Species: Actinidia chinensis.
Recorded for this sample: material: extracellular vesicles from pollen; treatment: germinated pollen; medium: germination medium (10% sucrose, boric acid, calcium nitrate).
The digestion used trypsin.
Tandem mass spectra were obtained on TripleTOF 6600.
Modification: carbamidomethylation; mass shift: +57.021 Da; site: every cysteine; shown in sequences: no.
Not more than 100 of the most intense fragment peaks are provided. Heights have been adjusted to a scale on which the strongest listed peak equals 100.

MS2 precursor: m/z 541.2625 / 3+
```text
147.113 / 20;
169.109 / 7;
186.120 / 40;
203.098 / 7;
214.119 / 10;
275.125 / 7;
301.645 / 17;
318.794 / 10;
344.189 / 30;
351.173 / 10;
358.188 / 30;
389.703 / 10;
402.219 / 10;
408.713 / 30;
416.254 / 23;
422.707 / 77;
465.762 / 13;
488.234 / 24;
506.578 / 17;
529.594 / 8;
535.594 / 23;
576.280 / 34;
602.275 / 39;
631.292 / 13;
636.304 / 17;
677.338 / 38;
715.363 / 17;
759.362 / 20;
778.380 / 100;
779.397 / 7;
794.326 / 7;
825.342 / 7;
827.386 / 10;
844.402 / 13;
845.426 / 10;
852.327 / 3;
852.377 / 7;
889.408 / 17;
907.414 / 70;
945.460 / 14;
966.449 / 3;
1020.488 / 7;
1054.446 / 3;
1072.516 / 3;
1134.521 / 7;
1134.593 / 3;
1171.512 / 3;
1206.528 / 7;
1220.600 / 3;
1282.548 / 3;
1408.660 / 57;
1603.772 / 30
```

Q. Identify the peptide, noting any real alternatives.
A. {"NVHHNLETTCPTAK": "99%"}

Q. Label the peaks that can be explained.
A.
- y1+, 147.113
- b2+, 214.119
- int HH, 275.125
- b5++, 301.645
- b3+, 351.173
- b6++, 358.188
- y4+, 416.254
- b7++, 422.707
- b4+, 488.234
- prec-NH3+++, 535.594
- y5+, 576.280
- b5+, 602.275
- y11++, 636.304
- y6+, 677.338
- b6+, 715.363
- y7+, 778.380
- b7-NH3+, 827.386
- b7+, 844.402
- y8-H2O+, 889.408
- y8+, 907.414
- b8+, 945.460
- y9+, 1020.488
- b10+, 1206.528
- y12+, 1408.660

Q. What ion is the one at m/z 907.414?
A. Assignment for m/z 907.414: y8+, i.e. the last 8 residues (ETTCPTAK), charge 1+.

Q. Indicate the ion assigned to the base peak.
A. At m/z 778.380: y7+, corresponding to the last 7 residues (TTCPTAK), charge 1+.

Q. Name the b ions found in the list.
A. b2, b3, b4, b5, b6, b7, b8 and b10.